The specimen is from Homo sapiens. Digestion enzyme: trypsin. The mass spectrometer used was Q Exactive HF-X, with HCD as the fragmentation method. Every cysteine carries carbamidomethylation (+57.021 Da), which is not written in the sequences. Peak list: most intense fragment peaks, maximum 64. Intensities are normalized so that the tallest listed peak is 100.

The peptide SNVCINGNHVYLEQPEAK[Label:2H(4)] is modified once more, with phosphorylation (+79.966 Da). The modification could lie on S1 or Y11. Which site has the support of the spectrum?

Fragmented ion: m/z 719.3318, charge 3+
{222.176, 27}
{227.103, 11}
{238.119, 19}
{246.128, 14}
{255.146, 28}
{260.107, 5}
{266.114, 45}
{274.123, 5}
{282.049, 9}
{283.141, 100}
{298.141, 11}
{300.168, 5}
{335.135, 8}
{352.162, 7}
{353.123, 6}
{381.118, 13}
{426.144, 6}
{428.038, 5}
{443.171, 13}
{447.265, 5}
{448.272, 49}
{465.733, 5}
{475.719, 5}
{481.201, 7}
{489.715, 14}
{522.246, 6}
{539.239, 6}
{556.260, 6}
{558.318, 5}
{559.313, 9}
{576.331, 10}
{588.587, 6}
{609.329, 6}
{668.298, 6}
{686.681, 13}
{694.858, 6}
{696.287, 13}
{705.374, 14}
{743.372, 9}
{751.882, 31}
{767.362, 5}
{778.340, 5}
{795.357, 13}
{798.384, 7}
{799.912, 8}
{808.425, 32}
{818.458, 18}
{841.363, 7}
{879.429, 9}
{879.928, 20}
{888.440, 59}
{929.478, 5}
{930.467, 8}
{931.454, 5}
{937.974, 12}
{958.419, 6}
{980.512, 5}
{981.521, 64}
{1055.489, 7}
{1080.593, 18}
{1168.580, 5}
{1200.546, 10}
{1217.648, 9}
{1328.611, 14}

Agreement with y14++ at 808.425, y15++ at 888.440 and y8 at 981.521 is found for S1 but not for Y11. Result: site S1, S[Phospho]NVCINGNHVYLEQPEAK[Label:2H(4)].

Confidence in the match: near certain, 99%
Marked peaks: y2 at 222.176 | int(PE) at 227.103 | int(CI-CO) at 246.128 | int(VC) at 260.107 | int(CI) at 274.123 | b2 at 282.049 | b3-H3PO4 at 283.141 | int(PEA) at 298.141 | a3 at 353.123 | b3 at 381.118 | b4-H3PO4 at 443.171 | y4 at 448.272 | b9-H3PO4++ at 489.715 | b5-H3PO4 at 556.260 | y5-H2O at 558.318 | y5 at 576.331 | y10++ at 609.329 | y12++ at 694.858 | y6 at 705.374 | y13-NH3++ at 743.372 | y13++ at 751.882 | y14-NH3++ at 799.912 | y14++ at 808.425 | y7 at 818.458 | b8-H3PO4 at 841.363 | y15-H2O++ at 879.429 | y15-NH3++ at 879.928 | y15++ at 888.440 | y16++ at 937.974 | y8 at 981.521 | y9 at 1080.593 | y10 at 1217.648